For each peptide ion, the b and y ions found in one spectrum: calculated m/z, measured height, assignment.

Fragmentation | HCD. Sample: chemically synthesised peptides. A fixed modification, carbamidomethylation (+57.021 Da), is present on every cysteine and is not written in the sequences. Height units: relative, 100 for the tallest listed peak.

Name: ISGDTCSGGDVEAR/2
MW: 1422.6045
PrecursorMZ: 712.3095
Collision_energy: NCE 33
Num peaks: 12
175.119 45 y1
201.123 41 b2
246.156 32 y2
258.145 12 b3
474.267 24 y4
646.315 13 y6
703.337 94 y7
790.369 100 y8
950.400 50 y9
1051.447 31 y10
1223.496 43 y12
1310.528 37 y13

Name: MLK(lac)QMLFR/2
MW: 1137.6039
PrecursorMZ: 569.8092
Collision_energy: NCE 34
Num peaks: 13
175.119 32 y1
245.132 9 b2
322.187 15 y2
435.271 17 y3
445.248 15 b3
447.747 6 y6++
504.289 2 y7++
566.312 33 y4
573.307 3 b4
694.370 76 y5
704.347 2 b5
894.487 100 y6
1007.571 28 y7

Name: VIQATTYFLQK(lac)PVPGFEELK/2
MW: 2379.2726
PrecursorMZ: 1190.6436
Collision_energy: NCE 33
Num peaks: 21
147.113 5 y1
213.160 5 b2
260.197 3 y2
341.218 15 b3
389.239 3 y3
412.255 6 b4
513.303 2 b5
518.282 5 y4
665.350 3 y5
722.372 3 y6
777.414 2 b7
819.425 100 y7
918.493 5 y8
924.483 3 b8
1015.546 39 y9
1215.662 12 y10
1343.721 1 y11
1365.741 2 b11
1456.805 3 y12
1603.873 3 y13
1766.936 2 y14

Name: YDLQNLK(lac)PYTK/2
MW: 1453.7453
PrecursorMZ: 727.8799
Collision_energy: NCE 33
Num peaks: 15
147.113 29 y1
248.160 14 y2
279.098 29 b2
392.182 8 b3
411.224 8 y3
508.277 100 y4
520.240 5 b4
634.283 4 b5
708.393 31 y5
747.367 3 b6
821.477 12 y6
935.520 30 y7
1063.578 20 y8
1176.662 5 y9
1291.689 4 y10

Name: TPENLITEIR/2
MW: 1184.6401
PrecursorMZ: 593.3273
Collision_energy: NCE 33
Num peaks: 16
175.119 27 y1
199.108 44 b2
288.203 49 y2
328.150 13 b3
417.246 11 y3
442.193 15 b4
518.293 67 y4
542.803 43 y9++
555.277 11 b5
631.377 84 y5
668.361 4 b6
744.461 45 y6
858.504 100 y7
898.452 2 b8
987.547 85 y8
1084.600 12 y9

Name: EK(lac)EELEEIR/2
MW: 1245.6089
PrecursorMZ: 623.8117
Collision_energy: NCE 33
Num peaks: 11
175.119 31 y1
288.203 26 y2
330.166 14 b2
417.246 18 y3
459.209 7 b3
546.288 30 y4
559.290 1 y8++
659.372 42 y5
788.415 46 y6
917.457 100 y7
1117.573 2 y8

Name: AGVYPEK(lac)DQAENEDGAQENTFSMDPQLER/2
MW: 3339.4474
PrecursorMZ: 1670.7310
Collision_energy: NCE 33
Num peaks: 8
175.119 10 y1
228.134 10 b3
417.246 8 y3
642.357 100 y5
757.384 12 y6
975.456 7 y8
1122.525 6 y9
1223.573 6 y10

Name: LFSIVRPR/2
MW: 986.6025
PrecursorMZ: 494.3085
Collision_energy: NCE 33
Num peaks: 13
175.119 100 y1
261.160 32 b2
272.172 23 y2
320.716 7 y5++
348.192 12 b3
364.232 33 y6++
437.767 54 y7++
527.341 21 y4
640.425 14 y5
716.445 9 b6
727.457 76 y6
813.498 8 b7
874.526 22 y7

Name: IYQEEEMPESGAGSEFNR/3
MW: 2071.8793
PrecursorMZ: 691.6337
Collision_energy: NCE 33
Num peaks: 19
175.119 30 y1
277.155 10 b2
289.162 8 y2
355.167 5 y6++
405.213 13 b3
436.230 35 y3
534.256 8 b4
565.273 20 y4
575.760 26 y11++
652.305 28 y5
663.298 7 b5
709.326 100 y6
780.363 27 y7
792.341 23 b6
837.385 56 y8
923.382 22 b7
924.417 80 y9
1053.460 24 y10
1150.512 35 y11

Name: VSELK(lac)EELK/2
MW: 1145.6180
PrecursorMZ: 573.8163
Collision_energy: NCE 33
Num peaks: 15
147.113 26 y1
187.108 20 b2
260.197 15 y2
316.150 8 b3
359.703 2 y5++
389.239 11 y3
416.245 7 y6++
429.234 2 b4
518.282 31 y4
524.282 2 y8++
718.398 56 y5
831.482 53 y6
887.436 1 b7
960.525 53 y7
1047.557 100 y8

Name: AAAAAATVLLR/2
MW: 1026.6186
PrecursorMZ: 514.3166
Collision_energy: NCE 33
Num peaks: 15
143.081 62 b2
175.119 31 y1
214.119 76 b3
285.156 32 b4
288.203 7 y2
356.193 12 b5
401.287 12 y3
427.230 1 b6
500.355 18 y4
601.403 47 y5
672.440 76 y6
743.477 100 y7
814.515 61 y8
885.552 37 y9
956.589 3 y10